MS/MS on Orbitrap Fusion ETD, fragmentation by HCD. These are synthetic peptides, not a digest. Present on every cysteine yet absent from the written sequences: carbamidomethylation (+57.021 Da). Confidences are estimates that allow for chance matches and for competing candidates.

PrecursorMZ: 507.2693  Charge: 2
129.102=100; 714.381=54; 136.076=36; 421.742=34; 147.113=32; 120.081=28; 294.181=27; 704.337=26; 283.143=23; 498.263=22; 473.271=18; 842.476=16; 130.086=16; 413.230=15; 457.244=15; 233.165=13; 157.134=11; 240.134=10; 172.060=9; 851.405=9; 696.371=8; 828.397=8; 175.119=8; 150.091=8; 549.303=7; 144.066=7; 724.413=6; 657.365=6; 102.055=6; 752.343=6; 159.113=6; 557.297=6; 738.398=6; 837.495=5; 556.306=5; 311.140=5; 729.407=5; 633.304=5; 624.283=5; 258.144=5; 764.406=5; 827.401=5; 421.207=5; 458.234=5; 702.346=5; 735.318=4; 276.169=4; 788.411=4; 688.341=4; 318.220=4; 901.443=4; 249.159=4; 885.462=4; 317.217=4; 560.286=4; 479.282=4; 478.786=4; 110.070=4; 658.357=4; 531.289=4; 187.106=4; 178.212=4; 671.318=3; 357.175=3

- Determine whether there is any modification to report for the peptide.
  Yes, it carries acetylation on the N-terminus.

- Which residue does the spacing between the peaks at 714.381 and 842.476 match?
  The gap comes to 128.095. The residue that fits is lysine (K), residue mass 128.095.

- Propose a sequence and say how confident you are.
  (ac)-EKGTVYFK (probable, 90%)

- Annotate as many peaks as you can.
  102.06 -> Imm-E; 120.08 -> Imm-F; 129.10 -> y1-H2O; 130.09 -> y1-NH3; 136.08 -> Imm-Y; 144.07 -> a1; 147.11 -> y1; 172.06 -> b1; 240.13 -> int(GTV-H2O); 258.14 -> int(GTV); 276.17 -> y2-H2O; 283.14 -> int(YF-CO); 294.18 -> y2; 311.14 -> int(YF); 357.18 -> b3; 413.23 -> y7-NH3++; 421.21 -> int(GTVY); 421.74 -> y7++; 457.24 -> y3; 498.26 -> p-H2O++; 557.30 -> b5; 657.37 -> y5; 696.37 -> y6-H2O; 702.35 -> b6-H2O; 714.38 -> y6; 842.48 -> y7

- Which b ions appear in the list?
  b1, b3 and b5.